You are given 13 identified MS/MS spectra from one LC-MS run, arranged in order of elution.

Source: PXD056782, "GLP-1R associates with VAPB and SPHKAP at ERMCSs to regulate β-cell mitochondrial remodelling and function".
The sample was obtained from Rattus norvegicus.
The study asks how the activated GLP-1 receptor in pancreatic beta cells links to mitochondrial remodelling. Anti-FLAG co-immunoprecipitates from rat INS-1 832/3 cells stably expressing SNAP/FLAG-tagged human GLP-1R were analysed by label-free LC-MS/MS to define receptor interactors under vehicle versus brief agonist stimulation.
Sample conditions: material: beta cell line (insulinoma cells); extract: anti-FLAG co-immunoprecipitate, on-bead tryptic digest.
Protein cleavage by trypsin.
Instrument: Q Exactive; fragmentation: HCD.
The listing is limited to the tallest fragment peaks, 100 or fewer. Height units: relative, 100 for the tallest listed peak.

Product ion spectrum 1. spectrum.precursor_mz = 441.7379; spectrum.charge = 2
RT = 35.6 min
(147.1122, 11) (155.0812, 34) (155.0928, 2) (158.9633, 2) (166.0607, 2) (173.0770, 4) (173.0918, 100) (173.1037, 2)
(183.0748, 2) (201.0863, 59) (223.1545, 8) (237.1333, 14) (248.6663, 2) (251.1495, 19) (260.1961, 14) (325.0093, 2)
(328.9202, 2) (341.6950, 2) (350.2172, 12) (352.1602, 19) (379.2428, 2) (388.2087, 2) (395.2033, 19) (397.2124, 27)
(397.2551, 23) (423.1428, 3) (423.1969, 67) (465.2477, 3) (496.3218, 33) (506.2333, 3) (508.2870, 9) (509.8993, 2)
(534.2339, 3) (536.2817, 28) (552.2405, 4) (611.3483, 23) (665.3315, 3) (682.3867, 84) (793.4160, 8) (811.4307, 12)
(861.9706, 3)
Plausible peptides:
1. AEADVHIK [almost certain]
Share of listed intensity explained: 81%
Bonds covered: 7 of 7
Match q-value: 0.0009
Matched peaks:
147.1122	y1
173.0918	a2
183.0748	b2-H2O
201.0863	b2
223.1545	HI-CO internal
237.1333	VH internal
248.6663	y4^2
251.1495	HI internal
260.1961	y2
341.6950	y6^2
350.2172	VHI internal
352.1602	DVH internal
379.2428	y3-H2O
397.2124	y7-H2O^2
397.2551	y3
423.1969	ADVH internal
465.2477	DVHI internal
496.3218	y4
611.3483	y5
682.3867	y6
793.4160	y7-H2O
811.4307	y7

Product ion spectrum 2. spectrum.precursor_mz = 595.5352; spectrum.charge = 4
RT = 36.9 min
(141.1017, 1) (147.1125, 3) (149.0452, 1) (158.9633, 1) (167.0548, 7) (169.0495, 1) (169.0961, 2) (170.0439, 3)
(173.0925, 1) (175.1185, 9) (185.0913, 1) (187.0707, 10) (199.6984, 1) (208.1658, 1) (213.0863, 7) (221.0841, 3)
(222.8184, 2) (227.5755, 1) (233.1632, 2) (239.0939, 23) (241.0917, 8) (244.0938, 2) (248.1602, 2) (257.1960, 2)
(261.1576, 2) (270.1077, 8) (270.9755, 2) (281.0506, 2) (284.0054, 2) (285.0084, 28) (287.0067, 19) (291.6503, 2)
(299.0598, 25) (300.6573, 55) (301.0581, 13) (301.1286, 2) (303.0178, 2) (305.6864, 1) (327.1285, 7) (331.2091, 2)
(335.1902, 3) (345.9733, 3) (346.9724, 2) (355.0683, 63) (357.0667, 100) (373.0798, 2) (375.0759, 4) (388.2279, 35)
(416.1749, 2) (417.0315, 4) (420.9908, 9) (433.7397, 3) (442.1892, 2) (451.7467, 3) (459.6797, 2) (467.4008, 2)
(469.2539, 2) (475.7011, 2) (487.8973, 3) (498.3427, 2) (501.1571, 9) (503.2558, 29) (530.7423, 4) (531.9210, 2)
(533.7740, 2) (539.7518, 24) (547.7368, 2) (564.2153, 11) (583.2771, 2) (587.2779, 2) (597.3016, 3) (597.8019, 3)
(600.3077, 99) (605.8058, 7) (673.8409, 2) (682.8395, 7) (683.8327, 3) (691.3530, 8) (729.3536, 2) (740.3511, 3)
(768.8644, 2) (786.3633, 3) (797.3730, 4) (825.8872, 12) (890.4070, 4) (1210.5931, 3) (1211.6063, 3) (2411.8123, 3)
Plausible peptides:
1. KKPAPDTQAESGPGDGGGEPDGGVR [almost certain]
Share of listed intensity explained: 42%
Bonds covered: 15 of 24
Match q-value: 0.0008
Matched peaks:
175.1185	y1
244.0938	GGE internal
257.1960	b2
270.1077	PGD internal
291.6503	y6-H2O^2
300.6573	y6^2
327.1285	GPGD internal
331.2091	y3
388.2279	y4
416.1749	DTQA internal
433.7397	b8^2
442.1892	PDTQ internal
469.2539	b9^2
503.2558	y5
531.9210	b17^3
533.7740	b10^2
583.2771	y6-NH3
597.3016	b12-NH3^2
597.8019	b12-NH3^2 iso1
600.3077	y6
605.8058	b12^2
673.8409	b14-H2O^2
682.8395	b14^2
729.3536	y7
740.3511	b15^2
768.8644	b16^2
786.3633	y8
797.3730	b17^2
825.8872	b18^2
890.4070	b19^2
1210.5931	b12
1211.6063	b12 iso1

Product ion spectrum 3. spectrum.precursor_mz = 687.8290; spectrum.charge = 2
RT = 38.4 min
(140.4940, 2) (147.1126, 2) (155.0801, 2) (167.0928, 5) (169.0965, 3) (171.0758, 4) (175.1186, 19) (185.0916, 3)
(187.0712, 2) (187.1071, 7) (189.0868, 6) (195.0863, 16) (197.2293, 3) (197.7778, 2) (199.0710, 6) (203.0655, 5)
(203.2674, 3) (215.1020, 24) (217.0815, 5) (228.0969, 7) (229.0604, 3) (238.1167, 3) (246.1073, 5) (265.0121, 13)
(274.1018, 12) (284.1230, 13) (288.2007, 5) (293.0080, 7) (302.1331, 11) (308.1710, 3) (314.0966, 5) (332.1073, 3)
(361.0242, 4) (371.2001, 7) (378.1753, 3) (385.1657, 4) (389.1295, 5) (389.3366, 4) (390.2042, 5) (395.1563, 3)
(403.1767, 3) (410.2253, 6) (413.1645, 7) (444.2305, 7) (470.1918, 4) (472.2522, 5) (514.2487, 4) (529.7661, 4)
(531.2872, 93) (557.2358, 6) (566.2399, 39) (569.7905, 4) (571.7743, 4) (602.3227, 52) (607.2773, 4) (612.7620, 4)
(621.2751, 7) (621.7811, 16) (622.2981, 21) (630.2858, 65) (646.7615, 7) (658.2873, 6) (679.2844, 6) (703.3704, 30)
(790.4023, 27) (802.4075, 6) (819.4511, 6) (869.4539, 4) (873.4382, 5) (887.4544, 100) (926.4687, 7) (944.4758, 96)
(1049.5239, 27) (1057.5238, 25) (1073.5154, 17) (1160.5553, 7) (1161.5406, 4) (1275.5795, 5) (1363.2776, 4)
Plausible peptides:
1. VDSEGPSTAPSATR [almost certain]
Share of listed intensity explained: 59%
Bonds covered: 10 of 13
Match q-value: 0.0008
Matched peaks:
155.0801	GP internal
169.0965	AP internal
171.0758	ST-H2O internal
175.1186	y1
185.0916	PS internal
187.0712	EG internal
187.1071	a2
189.0868	ST internal
199.0710	SE-H2O internal
203.0655	DS internal
215.1020	b2
217.0815	SE internal
274.1018	SEG internal
284.1230	b3-H2O
302.1331	b3
314.0966	DSE-H2O internal
332.1073	DSE internal
389.1295	DSEG internal
413.1645	b4-H2O
444.2305	y9^2
531.2872	y5
571.7743	y12-H2O^2
602.3227	y6
703.3704	y7
790.4023	y8
887.4544	y9
926.4687	y10-H2O
944.4758	y10
1073.5154	y11
1160.5553	y12
1275.5795	y13

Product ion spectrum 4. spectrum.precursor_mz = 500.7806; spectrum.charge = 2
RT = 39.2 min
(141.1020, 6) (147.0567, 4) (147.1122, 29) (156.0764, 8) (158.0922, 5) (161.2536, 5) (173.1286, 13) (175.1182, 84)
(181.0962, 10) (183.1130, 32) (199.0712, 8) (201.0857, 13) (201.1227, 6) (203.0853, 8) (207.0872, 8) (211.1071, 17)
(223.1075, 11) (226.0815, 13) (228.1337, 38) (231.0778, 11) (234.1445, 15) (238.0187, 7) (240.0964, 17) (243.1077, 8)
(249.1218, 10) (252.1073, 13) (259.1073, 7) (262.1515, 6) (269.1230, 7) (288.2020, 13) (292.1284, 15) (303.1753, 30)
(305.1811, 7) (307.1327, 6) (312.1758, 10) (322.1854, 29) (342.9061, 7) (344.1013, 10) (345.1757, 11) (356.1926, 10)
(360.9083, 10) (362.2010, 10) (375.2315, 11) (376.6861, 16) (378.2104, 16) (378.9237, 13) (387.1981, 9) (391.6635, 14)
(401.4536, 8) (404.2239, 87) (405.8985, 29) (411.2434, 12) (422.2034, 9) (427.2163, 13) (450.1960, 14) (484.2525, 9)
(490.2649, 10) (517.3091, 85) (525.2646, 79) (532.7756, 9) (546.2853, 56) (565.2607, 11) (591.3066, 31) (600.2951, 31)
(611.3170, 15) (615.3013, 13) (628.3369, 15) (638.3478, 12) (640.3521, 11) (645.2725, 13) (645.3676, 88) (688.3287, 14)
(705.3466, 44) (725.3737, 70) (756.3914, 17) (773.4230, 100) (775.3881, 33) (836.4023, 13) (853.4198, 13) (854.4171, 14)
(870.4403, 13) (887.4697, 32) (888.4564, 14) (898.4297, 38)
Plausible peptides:
1. LNQQLTQR [almost certain]
Share of listed intensity explained: 38%
Bonds covered: 7 of 7
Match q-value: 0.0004
Matched peaks:
158.0922	y1-NH3
175.1182	y1
211.1071	b2-NH3
228.1337	b2
303.1753	y2
356.1926	b3
378.2104	y6-H2O^2
387.1981	y3-NH3
404.2239	y3
484.2525	b4
517.3091	y4
628.3369	y5-NH3
645.3676	y5
756.3914	y6-NH3
773.4230	y6
870.4403	y7-NH3
887.4697	y7

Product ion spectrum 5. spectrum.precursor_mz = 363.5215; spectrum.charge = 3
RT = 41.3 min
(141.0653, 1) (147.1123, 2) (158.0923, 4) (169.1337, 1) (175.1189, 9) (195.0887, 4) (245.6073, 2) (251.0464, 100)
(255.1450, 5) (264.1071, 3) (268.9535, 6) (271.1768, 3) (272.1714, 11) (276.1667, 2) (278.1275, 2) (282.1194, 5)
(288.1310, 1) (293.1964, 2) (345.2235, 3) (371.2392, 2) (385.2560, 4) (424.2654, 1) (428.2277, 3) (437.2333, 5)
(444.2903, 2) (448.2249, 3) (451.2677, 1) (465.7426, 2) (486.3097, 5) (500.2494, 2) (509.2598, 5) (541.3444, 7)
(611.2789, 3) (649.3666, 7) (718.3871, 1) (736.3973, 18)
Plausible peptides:
1. ASGHSYTLPR [almost certain]
Share of listed intensity explained: 36%
Bonds covered: 8 of 9
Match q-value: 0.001
Matched peaks:
141.0653	b2-H2O
158.0923	y1-NH3
175.1189	y1
255.1450	y2-NH3
264.1071	SGH-H2O internal
272.1714	y2
282.1194	SGH internal
385.2560	y3
428.2277	y7-H2O^2
437.2333	y7^2
465.7426	y8^2
500.2494	y9-H2O^2
509.2598	y9^2
649.3666	y5
718.3871	y6-H2O
736.3973	y6

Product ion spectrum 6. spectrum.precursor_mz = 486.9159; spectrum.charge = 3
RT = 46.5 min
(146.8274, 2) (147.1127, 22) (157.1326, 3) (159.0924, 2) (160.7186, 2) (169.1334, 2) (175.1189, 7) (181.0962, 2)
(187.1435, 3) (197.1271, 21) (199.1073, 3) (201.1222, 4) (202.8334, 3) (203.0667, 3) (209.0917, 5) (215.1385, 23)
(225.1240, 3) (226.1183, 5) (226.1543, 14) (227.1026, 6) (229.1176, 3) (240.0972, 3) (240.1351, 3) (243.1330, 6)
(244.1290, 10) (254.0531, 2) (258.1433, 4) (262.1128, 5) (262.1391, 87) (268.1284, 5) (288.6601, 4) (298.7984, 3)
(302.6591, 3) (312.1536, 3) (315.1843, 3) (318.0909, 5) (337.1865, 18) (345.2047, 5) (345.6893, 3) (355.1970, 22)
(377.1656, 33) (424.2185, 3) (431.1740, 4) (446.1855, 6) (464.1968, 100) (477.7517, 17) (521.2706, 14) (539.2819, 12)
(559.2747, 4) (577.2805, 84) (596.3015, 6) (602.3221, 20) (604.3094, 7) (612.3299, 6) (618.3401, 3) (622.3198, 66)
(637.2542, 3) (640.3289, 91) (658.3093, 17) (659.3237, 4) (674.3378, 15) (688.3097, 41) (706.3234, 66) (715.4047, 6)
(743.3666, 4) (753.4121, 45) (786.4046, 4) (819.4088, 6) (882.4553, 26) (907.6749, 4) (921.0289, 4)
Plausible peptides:
1. KPEPSTLEISDDK [almost certain]
Share of listed intensity explained: 82%
Bonds covered: 10 of 12
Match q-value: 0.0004
Matched peaks:
147.1127	y1
187.1435	TL-CO internal
197.1271	TL-H2O internal
199.1073	PE-CO internal
201.1222	IS internal
203.0667	SD internal
209.0917	PE-H2O internal
215.1385	TL internal
225.1240	LE-H2O internal
226.1543	b2
227.1026	PE internal
243.1330	LE internal
244.1290	y2-H2O
262.1391	y2
312.1536	b6-NH3^2
318.0909	SDD internal
337.1865	b3-H2O
355.1970	b3
377.1656	y3
431.1740	ISDD internal
446.1855	y4-H2O
464.1968	y4
521.2706	b5-H2O
539.2819	b5
559.2747	y5-H2O
577.2805	y5
612.3299	a6
622.3198	b6-H2O
640.3289	b6
688.3097	y6-H2O
706.3234	y6
753.4121	b7
819.4088	y7
882.4553	b8

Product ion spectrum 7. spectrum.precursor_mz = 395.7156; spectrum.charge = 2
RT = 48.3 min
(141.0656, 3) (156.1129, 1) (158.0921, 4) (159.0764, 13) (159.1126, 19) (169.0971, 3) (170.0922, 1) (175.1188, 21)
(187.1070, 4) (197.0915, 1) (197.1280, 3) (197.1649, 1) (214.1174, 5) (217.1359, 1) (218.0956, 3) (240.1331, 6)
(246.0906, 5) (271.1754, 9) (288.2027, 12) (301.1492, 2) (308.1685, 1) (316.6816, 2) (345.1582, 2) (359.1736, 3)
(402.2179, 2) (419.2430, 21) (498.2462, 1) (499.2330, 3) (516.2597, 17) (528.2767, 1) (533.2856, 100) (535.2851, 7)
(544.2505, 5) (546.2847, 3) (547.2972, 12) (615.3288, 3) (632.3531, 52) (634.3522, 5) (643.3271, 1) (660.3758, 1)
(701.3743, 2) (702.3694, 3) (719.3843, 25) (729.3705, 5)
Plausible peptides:
1. ASVNMLR [almost certain]
Share of listed intensity explained: 86%
Bonds covered: 6 of 6
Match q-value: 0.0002
Matched peaks:
141.0656	b2-H2O
158.0921	y1-NH3
159.0764	b2
159.1126	SV-CO internal
169.0971	SV-H2O internal
175.1188	y1
187.1070	SV internal
214.1174	VN internal
218.0956	NM-CO internal
240.1331	b3-H2O
246.0906	NM internal
271.1754	y2-NH3
288.2027	y2
301.1492	SVN internal
308.1685	y5-NH3^2
316.6816	y5^2
345.1582	VNM internal
359.1736	NML internal
402.2179	y3-NH3
419.2430	y3
516.2597	y4-NH3
533.2856	y4
615.3288	y5-NH3
632.3531	y5
701.3743	y6-H2O
719.3843	y6

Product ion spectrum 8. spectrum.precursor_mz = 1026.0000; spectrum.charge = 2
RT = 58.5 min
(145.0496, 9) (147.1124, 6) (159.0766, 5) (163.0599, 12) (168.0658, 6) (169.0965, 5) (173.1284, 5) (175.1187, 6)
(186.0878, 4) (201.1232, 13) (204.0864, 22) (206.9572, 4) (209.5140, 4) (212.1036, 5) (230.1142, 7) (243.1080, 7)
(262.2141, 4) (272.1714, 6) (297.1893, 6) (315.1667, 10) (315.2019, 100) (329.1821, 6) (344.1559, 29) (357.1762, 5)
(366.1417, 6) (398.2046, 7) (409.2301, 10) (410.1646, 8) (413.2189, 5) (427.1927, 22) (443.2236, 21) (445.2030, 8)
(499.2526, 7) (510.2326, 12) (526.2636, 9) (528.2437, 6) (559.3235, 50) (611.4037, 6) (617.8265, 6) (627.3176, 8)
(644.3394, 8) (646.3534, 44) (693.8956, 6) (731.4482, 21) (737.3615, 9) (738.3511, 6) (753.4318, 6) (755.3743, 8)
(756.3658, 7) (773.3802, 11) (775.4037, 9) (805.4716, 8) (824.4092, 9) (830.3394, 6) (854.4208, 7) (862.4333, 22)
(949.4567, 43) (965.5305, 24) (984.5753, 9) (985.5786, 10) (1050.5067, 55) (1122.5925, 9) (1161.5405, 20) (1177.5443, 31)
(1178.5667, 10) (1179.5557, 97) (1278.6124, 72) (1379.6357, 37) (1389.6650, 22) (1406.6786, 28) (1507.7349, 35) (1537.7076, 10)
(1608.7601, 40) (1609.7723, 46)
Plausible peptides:
1. VTGGQTTQVETSSESPFPAK [almost certain]
Share of listed intensity explained: 68%
Bonds covered: 15 of 19
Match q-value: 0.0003
Matched peaks:
147.1124	y1
159.0766	TG internal
169.0965	PA internal
173.1284	a2
186.0878	GQ internal
201.1232	b2
212.1036	QT-H2O internal
230.1142	QT internal
243.1080	GGQ internal
297.1893	y3-H2O
315.1667	b4
315.2019	y3
329.1821	TQV internal
344.1559	TGGQ internal
357.1762	QVE internal
413.2189	PFPA internal
443.2236	b5
526.2636	b6-H2O
559.3235	y5
627.3176	b7-H2O
646.3534	y6
755.3743	b8-H2O
773.3802	b8
775.4037	y7
854.4208	b9-H2O
862.4333	y8
949.4567	y9
1050.5067	y10
1161.5405	y11-H2O
1179.5557	y11
1278.6124	y12
1389.6650	y13-NH3
1406.6786	y13
1507.7349	y14
1608.7601	y15
1609.7723	y15 iso1

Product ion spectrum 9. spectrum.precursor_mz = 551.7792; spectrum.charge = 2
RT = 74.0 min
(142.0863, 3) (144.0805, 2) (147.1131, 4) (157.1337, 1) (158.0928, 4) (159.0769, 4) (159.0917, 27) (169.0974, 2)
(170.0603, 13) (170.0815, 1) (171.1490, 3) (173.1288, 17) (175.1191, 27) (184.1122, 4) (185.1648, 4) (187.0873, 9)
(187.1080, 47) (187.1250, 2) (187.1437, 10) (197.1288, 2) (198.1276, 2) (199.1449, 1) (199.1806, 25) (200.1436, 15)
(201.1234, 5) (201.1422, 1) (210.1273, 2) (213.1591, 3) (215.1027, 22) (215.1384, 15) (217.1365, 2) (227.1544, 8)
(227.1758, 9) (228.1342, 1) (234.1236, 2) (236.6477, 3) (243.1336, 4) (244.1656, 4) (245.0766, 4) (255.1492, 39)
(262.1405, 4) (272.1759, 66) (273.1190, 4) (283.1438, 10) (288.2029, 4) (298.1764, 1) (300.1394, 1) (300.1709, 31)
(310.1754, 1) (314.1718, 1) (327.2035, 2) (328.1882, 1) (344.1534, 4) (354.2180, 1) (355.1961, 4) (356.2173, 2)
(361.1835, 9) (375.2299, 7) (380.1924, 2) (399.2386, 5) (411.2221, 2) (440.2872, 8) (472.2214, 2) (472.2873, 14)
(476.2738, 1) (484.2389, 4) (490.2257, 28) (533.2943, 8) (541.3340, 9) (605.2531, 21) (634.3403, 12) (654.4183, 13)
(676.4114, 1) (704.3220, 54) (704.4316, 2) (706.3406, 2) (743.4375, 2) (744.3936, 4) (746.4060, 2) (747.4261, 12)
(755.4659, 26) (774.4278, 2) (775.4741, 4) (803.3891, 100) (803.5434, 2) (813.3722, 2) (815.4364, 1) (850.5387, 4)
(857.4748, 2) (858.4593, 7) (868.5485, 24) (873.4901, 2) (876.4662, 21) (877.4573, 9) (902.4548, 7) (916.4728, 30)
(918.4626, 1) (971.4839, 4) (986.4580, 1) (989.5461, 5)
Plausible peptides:
1. WLVVDEADR [almost certain]
Share of listed intensity explained: 51%
Bonds covered: 7 of 8
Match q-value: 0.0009
Matched peaks:
158.0928	y1-NH3
159.0917	imm W
171.1490	VV-CO internal
175.1191	y1
185.1648	LV-CO internal
187.1080	VD-CO internal
199.1449	VV internal
213.1591	LV internal
215.1027	VD internal
245.0766	DE internal
272.1759	a2
273.1190	y2-NH3
300.1709	b2
314.1718	VVD internal
344.1534	y3-NH3
361.1835	y3
399.2386	b3
490.2257	y4
605.2531	y5
704.3220	y6
803.3891	y7
916.4728	y8

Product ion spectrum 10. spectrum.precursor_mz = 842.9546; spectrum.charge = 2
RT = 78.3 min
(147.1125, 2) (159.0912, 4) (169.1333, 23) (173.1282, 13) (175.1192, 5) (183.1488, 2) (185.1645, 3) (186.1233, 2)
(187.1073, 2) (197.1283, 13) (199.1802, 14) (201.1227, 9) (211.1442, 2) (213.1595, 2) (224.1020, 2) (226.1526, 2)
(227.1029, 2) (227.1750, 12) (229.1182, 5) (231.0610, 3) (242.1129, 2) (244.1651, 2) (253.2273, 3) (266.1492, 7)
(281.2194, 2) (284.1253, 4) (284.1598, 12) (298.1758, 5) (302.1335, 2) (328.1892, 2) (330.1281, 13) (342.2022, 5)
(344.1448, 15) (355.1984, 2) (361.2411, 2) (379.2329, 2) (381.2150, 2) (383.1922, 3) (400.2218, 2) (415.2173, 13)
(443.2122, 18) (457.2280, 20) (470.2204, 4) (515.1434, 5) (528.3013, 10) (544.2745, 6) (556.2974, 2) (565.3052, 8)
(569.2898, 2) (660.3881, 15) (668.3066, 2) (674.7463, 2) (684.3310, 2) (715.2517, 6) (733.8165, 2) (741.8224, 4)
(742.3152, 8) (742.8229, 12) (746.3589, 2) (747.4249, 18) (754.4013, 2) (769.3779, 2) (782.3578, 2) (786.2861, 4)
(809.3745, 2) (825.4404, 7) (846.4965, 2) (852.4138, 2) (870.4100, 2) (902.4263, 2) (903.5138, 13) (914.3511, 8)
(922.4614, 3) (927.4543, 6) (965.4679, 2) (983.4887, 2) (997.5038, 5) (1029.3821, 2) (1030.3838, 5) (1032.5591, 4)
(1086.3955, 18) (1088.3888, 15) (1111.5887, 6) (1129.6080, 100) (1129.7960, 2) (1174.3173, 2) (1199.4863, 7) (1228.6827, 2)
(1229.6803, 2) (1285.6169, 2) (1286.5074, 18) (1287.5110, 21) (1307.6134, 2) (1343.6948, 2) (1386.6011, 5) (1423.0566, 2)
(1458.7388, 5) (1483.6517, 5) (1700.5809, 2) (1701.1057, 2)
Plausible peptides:
1. ILDDVPEGVSPTTTLK [almost certain]
Share of listed intensity explained: 48%
Bonds covered: 11 of 15
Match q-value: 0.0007
Matched peaks:
147.1125	y1
199.1802	a2
227.1750	b2
266.1492	VSP-H2O internal
284.1253	PEG internal
284.1598	VSP internal
330.1281	DDV internal
342.2022	b3
344.1448	LDD internal
361.2411	y3
383.1922	VPEG internal
443.2122	LDDV internal
457.2280	b4
470.2204	PEGVS internal
528.3013	a5
556.2974	b5
565.3052	y11^2
660.3881	y6
747.4249	y7
846.4965	y8
903.5138	y9
1032.5591	y10
1111.5887	y11-H2O
1129.6080	y11
1228.6827	y12
1229.6803	y12 iso1
1343.6948	y13
1458.7388	y14

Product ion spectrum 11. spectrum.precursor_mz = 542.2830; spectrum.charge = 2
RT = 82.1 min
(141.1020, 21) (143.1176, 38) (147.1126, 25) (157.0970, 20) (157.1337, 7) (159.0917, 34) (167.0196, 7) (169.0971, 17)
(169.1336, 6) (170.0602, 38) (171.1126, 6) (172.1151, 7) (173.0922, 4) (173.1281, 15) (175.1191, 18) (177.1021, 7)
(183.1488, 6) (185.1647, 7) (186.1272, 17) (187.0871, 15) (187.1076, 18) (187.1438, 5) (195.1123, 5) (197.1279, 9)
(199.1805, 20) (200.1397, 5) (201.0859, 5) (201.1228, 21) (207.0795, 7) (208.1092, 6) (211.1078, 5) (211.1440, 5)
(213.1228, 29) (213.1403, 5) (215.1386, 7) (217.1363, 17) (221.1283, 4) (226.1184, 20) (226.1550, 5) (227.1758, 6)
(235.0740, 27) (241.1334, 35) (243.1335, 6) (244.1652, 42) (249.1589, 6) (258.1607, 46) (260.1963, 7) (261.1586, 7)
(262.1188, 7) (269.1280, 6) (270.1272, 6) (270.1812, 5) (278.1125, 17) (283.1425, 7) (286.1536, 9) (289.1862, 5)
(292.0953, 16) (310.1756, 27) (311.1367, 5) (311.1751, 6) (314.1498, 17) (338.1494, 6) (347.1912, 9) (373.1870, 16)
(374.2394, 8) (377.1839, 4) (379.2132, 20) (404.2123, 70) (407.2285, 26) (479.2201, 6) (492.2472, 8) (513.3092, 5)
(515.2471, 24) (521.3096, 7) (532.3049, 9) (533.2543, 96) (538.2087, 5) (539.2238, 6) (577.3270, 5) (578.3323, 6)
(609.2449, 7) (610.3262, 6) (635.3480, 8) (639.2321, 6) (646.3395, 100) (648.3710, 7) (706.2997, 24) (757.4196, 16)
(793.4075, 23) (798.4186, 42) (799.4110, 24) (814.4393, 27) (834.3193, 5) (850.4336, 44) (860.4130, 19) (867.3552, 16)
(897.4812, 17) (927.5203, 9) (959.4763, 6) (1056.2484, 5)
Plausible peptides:
1. WVYNFNIK [highly likely]
Share of listed intensity explained: 13%
Bonds covered: 7 of 7
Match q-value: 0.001
Matched peaks:
147.1126	y1
159.0917	imm W
258.1607	a2
260.1963	y2
261.1586	y4^2
286.1536	b2
374.2394	y3
521.3096	y4
635.3480	y5
798.4186	y6
897.4812	y7

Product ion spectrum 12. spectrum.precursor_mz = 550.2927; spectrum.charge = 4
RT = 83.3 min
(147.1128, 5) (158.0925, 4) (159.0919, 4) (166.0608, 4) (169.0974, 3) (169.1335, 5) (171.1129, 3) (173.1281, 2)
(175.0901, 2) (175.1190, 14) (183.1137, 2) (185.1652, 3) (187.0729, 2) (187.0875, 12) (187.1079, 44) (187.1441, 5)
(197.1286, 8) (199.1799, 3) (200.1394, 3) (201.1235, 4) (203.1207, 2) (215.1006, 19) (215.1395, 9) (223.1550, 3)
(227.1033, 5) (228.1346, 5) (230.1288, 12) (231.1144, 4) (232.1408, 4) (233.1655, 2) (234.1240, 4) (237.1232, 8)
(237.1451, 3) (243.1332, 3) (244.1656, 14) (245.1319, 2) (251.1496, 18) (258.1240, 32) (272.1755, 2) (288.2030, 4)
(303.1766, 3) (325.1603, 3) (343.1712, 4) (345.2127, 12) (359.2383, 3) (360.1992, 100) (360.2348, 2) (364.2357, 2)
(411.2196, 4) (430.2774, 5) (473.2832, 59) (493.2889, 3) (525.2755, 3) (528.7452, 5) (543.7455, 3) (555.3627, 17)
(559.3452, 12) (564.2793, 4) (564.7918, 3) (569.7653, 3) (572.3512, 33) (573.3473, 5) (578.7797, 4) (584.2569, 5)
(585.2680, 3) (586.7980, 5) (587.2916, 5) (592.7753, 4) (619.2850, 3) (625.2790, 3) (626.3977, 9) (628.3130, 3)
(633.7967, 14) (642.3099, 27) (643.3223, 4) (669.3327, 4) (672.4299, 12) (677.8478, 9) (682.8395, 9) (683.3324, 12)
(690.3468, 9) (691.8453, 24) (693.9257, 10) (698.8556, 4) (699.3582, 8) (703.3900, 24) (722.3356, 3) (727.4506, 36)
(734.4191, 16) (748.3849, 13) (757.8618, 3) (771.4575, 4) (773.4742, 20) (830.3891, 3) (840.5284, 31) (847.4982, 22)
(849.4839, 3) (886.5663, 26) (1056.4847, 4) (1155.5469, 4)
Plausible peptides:
1. VPEEEKETNVQVLMVLGAGR [almost certain]
Share of listed intensity explained: 39%
Bonds covered: 13 of 19
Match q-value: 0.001
Matched peaks:
158.0925	y1-NH3
169.1335	a2
175.1190	y1
197.1286	b2
232.1408	y2
237.1451	y5^2
303.1766	y3
343.1712	y4-NH3
360.1992	y4
473.2832	y5
528.7452	b9^2
569.7653	b10-NH3^2
572.3512	y6
584.2569	b5
633.7967	b11-NH3^2
642.3099	b11^2
682.8395	b12-H2O^2
683.3324	b12-NH3^2
691.8453	b12^2
703.3900	y7
748.3849	b13^2
1056.4847	b9
1155.5469	b10
Apparently also in the isolation window: DVLTITLTPK/2 at m/z 550.83, with y1 147.1128, b2 215.1006, y2 244.1656, y3 345.2127, y5 559.3452, y6 672.4299, y7 773.4742, y8 886.5663

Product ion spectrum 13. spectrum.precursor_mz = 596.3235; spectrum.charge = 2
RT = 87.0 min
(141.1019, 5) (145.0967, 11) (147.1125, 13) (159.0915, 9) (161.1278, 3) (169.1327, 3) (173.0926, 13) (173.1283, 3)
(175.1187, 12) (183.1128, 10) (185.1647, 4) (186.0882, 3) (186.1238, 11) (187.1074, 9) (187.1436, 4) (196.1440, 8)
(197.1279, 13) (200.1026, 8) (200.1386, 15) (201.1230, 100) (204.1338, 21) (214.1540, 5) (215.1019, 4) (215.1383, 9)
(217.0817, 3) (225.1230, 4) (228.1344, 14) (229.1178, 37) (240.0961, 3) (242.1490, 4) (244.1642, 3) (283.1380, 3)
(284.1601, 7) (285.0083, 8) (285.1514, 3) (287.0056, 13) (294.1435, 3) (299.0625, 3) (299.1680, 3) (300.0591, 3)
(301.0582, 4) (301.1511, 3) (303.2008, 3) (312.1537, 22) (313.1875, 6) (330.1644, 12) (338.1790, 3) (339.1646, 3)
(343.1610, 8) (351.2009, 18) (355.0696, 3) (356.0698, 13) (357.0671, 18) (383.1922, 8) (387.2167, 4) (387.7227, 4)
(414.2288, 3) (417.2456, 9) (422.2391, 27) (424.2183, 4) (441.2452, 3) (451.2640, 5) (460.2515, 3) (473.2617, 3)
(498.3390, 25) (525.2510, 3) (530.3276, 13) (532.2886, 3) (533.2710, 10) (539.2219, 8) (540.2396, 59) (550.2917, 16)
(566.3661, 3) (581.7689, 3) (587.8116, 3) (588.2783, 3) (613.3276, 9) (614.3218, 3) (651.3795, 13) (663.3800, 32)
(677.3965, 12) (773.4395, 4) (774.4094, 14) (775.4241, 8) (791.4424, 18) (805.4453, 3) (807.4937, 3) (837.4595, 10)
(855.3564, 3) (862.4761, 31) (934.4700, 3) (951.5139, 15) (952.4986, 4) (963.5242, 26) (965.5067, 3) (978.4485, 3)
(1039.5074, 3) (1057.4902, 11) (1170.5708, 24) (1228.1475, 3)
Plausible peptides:
1. DLTAQIQAFGK [almost certain]
Share of listed intensity explained: 52%
Bonds covered: 9 of 10
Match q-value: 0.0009
Matched peaks:
145.0967	TA-CO internal
147.1125	y1
173.0926	TA internal
186.1238	y2-H2O
187.1074	y2-NH3
187.1436	LT-CO internal
197.1279	LT-H2O internal
200.1026	AQ internal
201.1230	a2
204.1338	y2
214.1540	QI-CO internal
215.1383	LT internal
229.1178	b2
242.1490	QI internal
283.1380	TAQ-H2O internal
301.1511	TAQ internal
312.1537	b3-H2O
313.1875	AQI internal
330.1644	b3
351.2009	y3
383.1922	b4-H2O
422.2391	y4
441.2452	AQIQ internal
460.2515	IQAF internal
473.2617	y9-H2O^2
533.2710	y5-NH3
550.2917	y5
587.8116	precursor-NH3^2
663.3800	y6
774.4094	y7-NH3
791.4424	y7
862.4761	y8
963.5242	y9